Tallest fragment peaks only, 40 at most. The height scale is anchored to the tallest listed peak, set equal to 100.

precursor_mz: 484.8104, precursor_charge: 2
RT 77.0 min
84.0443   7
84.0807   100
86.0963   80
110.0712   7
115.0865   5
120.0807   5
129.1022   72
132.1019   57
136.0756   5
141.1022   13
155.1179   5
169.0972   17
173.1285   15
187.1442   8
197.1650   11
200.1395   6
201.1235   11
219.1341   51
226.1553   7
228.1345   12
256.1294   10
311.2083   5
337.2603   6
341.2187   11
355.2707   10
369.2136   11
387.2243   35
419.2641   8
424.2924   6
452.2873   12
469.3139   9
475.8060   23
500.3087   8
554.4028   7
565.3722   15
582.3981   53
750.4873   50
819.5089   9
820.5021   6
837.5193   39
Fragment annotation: y1+ 132.10, y2+ 219.13, y4+ 387.22, y5+ 500.31, b3+ 355.27, b4+ 469.31, b5+ 582.40, b7+ 750.49, b8+ 837.52, b8++ 419.26, y2-H2O+ 201.12, y4-H2O+ 369.21, b3-H2O+ 337.26, b4-NH3+ 452.29, b4-H2O++ 226.16, b5-NH3+ 565.37, b8-H2O+ 819.51, a5+ 554.40, p-H2O++ 475.81, int(PA-CO) 141.10, int(PA) 169.10, int(LN-CO) 200.14, int(LN) 228.13, int(PAS) 256.13, int(LLN) 341.22, immonium K-NH3 84.08, immonium L/I 86.10
Plausible peptides:
- KLLNLPASL: almost certain
Calculated monoisotopic mass: 967.6066 Da; Precursor error: -0.4 ppm; Explained intensity: 81%; Bond coverage: 5 of 8; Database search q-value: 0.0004; Precursor neutral mass: 967.606 Da

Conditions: The specimen is from Homo sapiens. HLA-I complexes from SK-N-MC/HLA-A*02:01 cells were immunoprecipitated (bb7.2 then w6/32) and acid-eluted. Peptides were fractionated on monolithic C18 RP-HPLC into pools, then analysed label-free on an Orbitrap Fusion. Experimental condition: run type: fraction series; strain: SK-N-MC expressing HLA-A*02:01; material: cells; health: Ewing sarcoma; treatment: interferon gamma; dose: 100 IU/mL; time: 24 h; extract: HLA class I peptides (bb7.2 immunoprecipitation); fraction: 7. The samples were not digested with a protease. Fragmentation by HCD; spectra measured on Orbitrap Fusion.